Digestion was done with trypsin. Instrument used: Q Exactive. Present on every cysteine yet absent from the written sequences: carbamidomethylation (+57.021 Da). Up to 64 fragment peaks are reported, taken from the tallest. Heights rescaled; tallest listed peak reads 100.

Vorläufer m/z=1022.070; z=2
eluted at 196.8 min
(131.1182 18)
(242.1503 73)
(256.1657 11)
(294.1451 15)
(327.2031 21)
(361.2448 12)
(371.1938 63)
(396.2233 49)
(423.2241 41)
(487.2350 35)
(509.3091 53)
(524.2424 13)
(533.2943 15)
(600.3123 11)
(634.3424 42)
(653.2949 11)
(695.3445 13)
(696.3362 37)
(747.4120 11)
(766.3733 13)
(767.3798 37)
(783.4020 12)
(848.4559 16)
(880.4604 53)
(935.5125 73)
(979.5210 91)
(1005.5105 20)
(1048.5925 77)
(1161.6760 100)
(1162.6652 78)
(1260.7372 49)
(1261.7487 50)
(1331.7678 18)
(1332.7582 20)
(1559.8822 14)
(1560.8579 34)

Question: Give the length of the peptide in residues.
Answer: The peptide has 19 residues.

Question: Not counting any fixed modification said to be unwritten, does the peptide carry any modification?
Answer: No, there is none to report.

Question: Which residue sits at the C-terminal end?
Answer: K (lysine).

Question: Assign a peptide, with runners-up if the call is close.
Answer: LQELNNAVIISTITGDLTK [0.99]

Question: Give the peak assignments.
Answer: y3 = 361.2448 | y5 = 533.2943 | y6 = 634.3424 | y9 = 935.5125 | y10 = 1048.5925 | y11 = 1161.6760 | y12 = 1260.7372 | y15 = 1559.8822 | b2 = 242.1503 | b3 = 371.1938 | b7 = 783.4020 | b6-17 = 695.3445 | b7-17 = 766.3733 | y12 13C = 1261.7487

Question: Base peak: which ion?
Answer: m/z 1161.6760 is labelled y11, which refers to the last 11 residues (IISTITGDLTK), charge 1+.